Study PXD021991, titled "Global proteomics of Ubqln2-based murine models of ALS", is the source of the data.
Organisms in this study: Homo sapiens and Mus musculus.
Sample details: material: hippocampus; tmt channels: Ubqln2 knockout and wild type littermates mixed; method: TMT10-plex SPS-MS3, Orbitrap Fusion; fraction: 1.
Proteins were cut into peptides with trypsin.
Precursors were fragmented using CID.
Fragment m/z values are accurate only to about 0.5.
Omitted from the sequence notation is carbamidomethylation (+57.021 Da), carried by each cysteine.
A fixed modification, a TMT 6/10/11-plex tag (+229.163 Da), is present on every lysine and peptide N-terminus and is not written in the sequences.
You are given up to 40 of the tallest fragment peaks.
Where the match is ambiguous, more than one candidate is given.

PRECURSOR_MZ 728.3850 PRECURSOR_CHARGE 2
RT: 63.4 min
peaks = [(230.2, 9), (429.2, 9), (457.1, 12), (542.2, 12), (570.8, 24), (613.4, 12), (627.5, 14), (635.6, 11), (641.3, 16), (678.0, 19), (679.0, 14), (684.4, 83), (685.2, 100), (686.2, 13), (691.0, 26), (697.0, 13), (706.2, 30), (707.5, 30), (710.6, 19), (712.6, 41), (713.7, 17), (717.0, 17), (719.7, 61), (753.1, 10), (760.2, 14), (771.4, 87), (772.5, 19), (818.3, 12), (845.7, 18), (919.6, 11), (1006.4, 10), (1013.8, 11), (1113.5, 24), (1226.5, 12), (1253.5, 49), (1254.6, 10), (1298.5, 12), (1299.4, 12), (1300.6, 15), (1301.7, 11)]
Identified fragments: 684.4 is y6; 771.4 is y7 +S; 1113.5 is y10 +NLD; 457.1 is b2 +LN; 685.2 is b4 +LD; 919.6 is b6 +SF; 1006.4 is b7 +S; 429.2 is a2; 542.2 is a3; 719.7 is p-H2O²⁺; 686.2 is b4+i
Match: LNLDSFSSTSR [99%]
Mods: only the fixed ones | Precursor mass error: -0.9 ppm | Source protein: Protein transport protein Sec16A (Sec16a, E9QAT4) | Position in protein: 390-400 | Observed mass: 1454.755 Da